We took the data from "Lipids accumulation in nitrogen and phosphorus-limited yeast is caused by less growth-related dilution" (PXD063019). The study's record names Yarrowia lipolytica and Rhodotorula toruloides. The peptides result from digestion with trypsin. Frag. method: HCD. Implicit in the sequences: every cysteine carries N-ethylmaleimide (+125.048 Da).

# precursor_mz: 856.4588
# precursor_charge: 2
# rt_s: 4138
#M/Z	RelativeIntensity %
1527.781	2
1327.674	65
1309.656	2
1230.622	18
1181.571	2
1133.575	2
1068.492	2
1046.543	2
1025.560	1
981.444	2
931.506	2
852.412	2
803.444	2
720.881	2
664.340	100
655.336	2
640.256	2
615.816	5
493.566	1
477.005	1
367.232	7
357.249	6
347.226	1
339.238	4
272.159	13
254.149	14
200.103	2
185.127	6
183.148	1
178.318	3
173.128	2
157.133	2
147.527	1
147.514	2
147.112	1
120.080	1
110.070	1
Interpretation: LASLPPSDQDLVESLK (prob. 0.75); alternatively IASLPPSDQDLVESLK (prob. 0.20)
These differ only by I and L, which have the same mass.
Neutral mass: 1710.903 Da
Explained peaks (first sequence): 147.112 (y1); 157.133 (a2); 185.127 (b2); 254.149 (b3-H2O); 272.159 (b3); 347.226 (y3); 367.232 (b4-H2O); 615.816 (y11++); 640.256 (internal-PPSDQD); 655.336 (y12-H2O++); 664.340 (y12++); 720.881 (y13++); 803.444 (y7); 931.506 (y8); 1046.543 (y9); 1133.575 (y10); 1230.622 (y11); 1309.656 (y12-H2O); 1327.674 (y12); 1527.781 (y14)